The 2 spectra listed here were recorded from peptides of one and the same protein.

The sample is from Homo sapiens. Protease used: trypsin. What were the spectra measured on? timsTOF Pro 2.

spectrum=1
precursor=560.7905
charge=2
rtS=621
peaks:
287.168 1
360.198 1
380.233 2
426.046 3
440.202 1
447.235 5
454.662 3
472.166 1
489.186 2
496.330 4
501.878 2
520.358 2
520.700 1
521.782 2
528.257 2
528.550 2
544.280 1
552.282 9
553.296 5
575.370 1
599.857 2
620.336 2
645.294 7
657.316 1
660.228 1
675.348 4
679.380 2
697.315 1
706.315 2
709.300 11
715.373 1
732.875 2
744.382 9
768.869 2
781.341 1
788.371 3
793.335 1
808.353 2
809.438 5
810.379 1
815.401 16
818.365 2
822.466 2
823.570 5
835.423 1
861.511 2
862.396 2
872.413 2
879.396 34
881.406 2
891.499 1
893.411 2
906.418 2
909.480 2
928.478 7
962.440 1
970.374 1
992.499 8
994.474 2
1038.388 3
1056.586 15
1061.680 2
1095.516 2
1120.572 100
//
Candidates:
1) KLAVM[Oxidation]DSQGR | 0.99
Ions assigned:
y3 360.198
y4 447.235
y6 709.300
y7 808.353
y8 879.396
y8^2 440.202
y9 992.499
y6-CH4SO 645.294
y8-CH4SO 815.401
y9-CH4SO 928.478
b6-NH3 657.316
b8-NH3 872.413
prec-NH3^2 552.282
prec 1120.572

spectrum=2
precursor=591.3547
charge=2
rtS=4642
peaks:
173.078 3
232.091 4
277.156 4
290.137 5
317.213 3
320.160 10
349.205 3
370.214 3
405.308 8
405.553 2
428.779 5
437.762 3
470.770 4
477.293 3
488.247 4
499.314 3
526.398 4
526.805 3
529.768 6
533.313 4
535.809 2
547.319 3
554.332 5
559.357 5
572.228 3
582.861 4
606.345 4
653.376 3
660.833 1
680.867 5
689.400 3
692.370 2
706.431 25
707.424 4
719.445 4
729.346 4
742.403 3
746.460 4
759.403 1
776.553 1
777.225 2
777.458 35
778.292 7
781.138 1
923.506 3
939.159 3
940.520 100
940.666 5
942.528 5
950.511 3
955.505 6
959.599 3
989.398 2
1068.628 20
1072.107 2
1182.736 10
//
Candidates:
1) IKYAFSLLAR | 0.99
Ions assigned:
y5 559.357
y6 706.431
y7 777.458
y8 940.520
y8^2 470.770
y9 1068.628
y6-NH3 689.400
y8-NH3 923.506
b6-H2O 692.370

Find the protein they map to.
Epidermal growth factor receptor kinase substrate 8-like protein 1 (EPS8L1, Q8TE68).

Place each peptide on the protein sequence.
KLAVMDSQGR (61-70), IKYAFSLLAR (323-332).

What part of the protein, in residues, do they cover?
Covered residues: 20/723 (3%).